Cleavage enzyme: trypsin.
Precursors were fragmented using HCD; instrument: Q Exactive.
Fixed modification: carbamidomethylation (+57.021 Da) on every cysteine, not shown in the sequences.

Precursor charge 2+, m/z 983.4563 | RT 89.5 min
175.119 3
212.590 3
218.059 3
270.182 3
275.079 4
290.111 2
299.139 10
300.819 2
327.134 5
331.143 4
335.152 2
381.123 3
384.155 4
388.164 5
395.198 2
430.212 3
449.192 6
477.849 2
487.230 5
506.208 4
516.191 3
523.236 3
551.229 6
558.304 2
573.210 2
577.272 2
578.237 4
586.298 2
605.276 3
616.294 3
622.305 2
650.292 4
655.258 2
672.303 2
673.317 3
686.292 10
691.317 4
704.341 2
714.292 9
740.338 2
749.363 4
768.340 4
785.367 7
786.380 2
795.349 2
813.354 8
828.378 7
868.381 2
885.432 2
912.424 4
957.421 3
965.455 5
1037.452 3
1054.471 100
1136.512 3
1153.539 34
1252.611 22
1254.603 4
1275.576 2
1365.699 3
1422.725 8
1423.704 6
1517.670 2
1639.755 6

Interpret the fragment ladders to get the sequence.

The precursor ion (m/z 983.4563, charge 2+) has a neutral mass of 1964.898 Da.

Series: y; read from: C-terminus; start: water plus a proton (19.018):
y1 175.119: +156.101 = R
y2 335.152: +160.033 = C(+57.02)
y3 449.192: +114.040 = N
y4 578.237: +129.045 = E
y5 691.317: +113.080 = L/I
y6 828.378: +137.061 = H
y7 957.421: +129.043 = E
y8 1054.471: +97.050 = P
y9 1153.539: +99.068 = V
y10 1252.611: +99.072 = V
y11 1365.699: +113.088 = L/I
y12 1422.725: +57.026 = G
Subtract the last y ion from the whole peptide (MH+): 543.18 = a gap of unknown composition

For the b series, read from the N-terminus and start from a proton (1.007):
b2 327.134: +326.127 = tentatively Y + Y
b3 384.155: +57.021 = G
b? 714.292: +330.137 = a gap of unknown composition
b? 813.354: +99.062 = V
b? 912.424: +99.070 = V
b? 1275.576: +363.152 = a gap of unknown composition

Across the two ladders, b 384.155 to the complement of y 1422.725: 160.03 = C(+57.02)

What the steps support is [gap 326.127]GCGLVVPEHLENCR; they leave the rest open. Leu and Ile weigh the same, so both are written L.

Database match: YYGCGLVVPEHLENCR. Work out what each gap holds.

326.127: YY, 326.127 by calculation
Total: 1964.887 Da calculated, 1964.898 Da from the precursor.

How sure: 99%
Fragment annotation: 175.12 is y1+; 335.15 is y2+; 449.19 is y3+; 578.24 is y4+; 691.32 is y5+; 828.38 is y6+; 957.42 is y7+; 1054.47 is y8+; 1153.54 is y9+; 577.27 is y9++; 1252.61 is y10+; 1365.70 is y11+; 1422.73 is y12+; 1639.76 is y14+; 327.13 is b2+; 384.16 is b3+; 714.29 is b6+; 813.35 is b7+; 912.42 is b8+; 1275.58 is b11+; 673.32 is y5-H2O+; 1037.45 is y8-NH3+; 1136.51 is y9-NH3+; 795.35 is b7-H2O+; 299.14 is a2+; 686.29 is a6+; 785.37 is a7+; 218.06 is int GC; 270.18 is int GLV; 275.08 is int NC; 331.14 is int CGL; 381.12 is int YGC; 388.16 is int GCGL; 430.21 is int CGLV